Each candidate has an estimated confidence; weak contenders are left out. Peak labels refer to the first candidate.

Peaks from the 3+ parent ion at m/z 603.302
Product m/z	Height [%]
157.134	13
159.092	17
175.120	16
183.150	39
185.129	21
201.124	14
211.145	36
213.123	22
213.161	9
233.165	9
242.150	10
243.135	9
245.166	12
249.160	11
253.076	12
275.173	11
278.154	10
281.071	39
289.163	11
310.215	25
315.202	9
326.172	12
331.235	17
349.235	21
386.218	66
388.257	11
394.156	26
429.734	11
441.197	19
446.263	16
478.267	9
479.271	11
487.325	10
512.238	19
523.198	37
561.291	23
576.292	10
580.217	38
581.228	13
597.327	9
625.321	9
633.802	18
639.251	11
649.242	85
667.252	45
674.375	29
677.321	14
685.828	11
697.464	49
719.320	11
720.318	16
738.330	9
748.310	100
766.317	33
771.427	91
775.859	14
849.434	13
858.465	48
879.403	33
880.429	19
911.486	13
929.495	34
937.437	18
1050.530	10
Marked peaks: 331.235 -> y3 +ALK; 446.263 -> y4 +D; 561.291 -> y5 +D; 674.375 -> y6 +L; 771.427 -> y7 +P; 386.218 -> y7^2; 858.465 -> y8 +S; 429.734 -> y8^2; 929.495 -> y9 +A; 281.071 -> b2 +C[+39.9949]H; 394.156 -> b3 +L; 523.198 -> b4 +E; 580.217 -> b5 +G; 667.252 -> b6 +S; 766.317 -> b7 +V; 879.403 -> b8 +L; 911.486 -> y9-H2O; 649.242 -> b6-H2O; 748.310 -> b7-H2O; 253.076 -> a2; 738.330 -> a7; 157.134 -> internal-LA-CO; 183.150 -> internal-PL-CO; 185.129 -> internal-LA; 211.145 -> internal-PL; 213.161 -> internal-VL; 243.135 -> internal-LE; 326.172 -> internal-PLD; 441.197 -> internal-PLDD; 512.238 -> internal-PLDDA; 625.321 -> internal-PLDDAL
Sequence: C[+39.9949]HLEGSVLASPLDDALK
Probability correct: 0.75

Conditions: The sample comes from Bombyx mori. The sample: material: whole animal; time: pupa, day 3 post-pupation; stage: pupa. Protease for the digest: trypsin. Run on Orbitrap Exploris 480, fragmented with HCD.